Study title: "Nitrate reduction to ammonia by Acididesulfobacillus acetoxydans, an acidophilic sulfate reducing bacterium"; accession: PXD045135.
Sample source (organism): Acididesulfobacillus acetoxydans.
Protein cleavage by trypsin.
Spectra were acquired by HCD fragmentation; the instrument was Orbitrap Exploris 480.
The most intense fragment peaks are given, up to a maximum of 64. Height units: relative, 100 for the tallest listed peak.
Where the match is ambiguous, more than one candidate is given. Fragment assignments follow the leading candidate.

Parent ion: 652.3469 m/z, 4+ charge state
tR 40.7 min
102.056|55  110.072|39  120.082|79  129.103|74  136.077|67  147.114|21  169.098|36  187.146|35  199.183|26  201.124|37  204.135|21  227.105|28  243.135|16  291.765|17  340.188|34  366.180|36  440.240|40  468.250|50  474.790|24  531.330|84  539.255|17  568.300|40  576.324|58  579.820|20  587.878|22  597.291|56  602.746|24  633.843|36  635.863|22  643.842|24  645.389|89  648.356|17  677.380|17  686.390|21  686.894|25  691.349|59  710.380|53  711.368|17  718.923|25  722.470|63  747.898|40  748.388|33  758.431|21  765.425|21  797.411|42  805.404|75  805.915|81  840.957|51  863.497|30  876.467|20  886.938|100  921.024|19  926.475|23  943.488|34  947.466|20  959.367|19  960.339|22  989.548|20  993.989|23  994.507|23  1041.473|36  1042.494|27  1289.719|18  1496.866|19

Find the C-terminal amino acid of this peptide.
Lysine, K.

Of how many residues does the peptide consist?
Number of residues: 23.

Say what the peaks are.
147.11: y1
204.14: y2
468.25: y4
597.29: y5
710.38: y6
797.41: y7
1041.47: y9
722.47: b7
474.79: b9²⁺
531.33: b10²⁺
587.88: b11²⁺
645.39: b12²⁺
718.92: b13²⁺
840.96: b15²⁺
129.10: y1-H2O
340.19: int(IPE)
568.30: int(PELID)
102.06: immonium E
120.08: immonium F
136.08: immonium Y

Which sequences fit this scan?
KRGPIGIPELIDFEDESLETYGK (prob. 99%)
Probable second peptide in the scan: DIHPEVGKIPAITLYDIDDLREVVDQHR, charge 5, m/z 652.15; its peaks: b3 366.18, y3 440.24, b6 691.35, b8 876.47, b9 989.55